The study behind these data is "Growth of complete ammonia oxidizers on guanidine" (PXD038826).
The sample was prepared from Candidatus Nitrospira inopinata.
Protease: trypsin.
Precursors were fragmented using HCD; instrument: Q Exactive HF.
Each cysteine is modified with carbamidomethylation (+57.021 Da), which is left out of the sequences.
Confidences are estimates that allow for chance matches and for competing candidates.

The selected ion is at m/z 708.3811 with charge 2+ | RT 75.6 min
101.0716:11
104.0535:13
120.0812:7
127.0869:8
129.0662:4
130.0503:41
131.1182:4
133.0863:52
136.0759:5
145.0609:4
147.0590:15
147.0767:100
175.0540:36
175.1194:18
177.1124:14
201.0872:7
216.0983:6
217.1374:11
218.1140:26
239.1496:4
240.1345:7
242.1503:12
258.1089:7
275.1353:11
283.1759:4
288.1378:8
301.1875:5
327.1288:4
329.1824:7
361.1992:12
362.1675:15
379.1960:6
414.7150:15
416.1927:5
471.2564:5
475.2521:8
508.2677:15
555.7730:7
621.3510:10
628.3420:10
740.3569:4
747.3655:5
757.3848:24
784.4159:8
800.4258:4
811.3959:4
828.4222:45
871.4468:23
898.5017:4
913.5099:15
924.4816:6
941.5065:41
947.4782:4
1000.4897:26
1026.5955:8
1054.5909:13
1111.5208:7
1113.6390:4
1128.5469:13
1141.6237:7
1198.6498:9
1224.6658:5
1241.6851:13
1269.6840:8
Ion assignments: 147.0767 -> y1+, 218.1140 -> y2+, 275.1353 -> y3+, 362.1675 -> y4+, 475.2521 -> y5+, 145.0609 -> b1+, 416.1927 -> b3+, 628.3420 -> b5+, 757.3848 -> b6+, 379.1960 -> b6++, 828.4222 -> b7+, 414.7150 -> b7++, 941.5065 -> b8+, 471.2564 -> b8++, 1054.5909 -> b9+, 1141.6237 -> b10+, 1198.6498 -> b11+, 1269.6840 -> b12+, 129.0662 -> y1-H2O+, 130.0503 -> y1-NH3+, 201.0872 -> y2-NH3+, 258.1089 -> y3-NH3+, 740.3569 -> b6-NH3+, 811.3959 -> b7-NH3+, 924.4816 -> b8-NH3+, 800.4258 -> a7+, 913.5099 -> a8+, 1026.5955 -> a9+, 1241.6851 -> a12+, 216.0983 -> int. SGA, 329.1824 -> int. LSGA, 101.0716 -> imm(Q)
Plausible peptides: {"[Carbamyl]-TRDLVEAILSGAQ": "fair, 80%"}
Observed mass: 1414.748 Da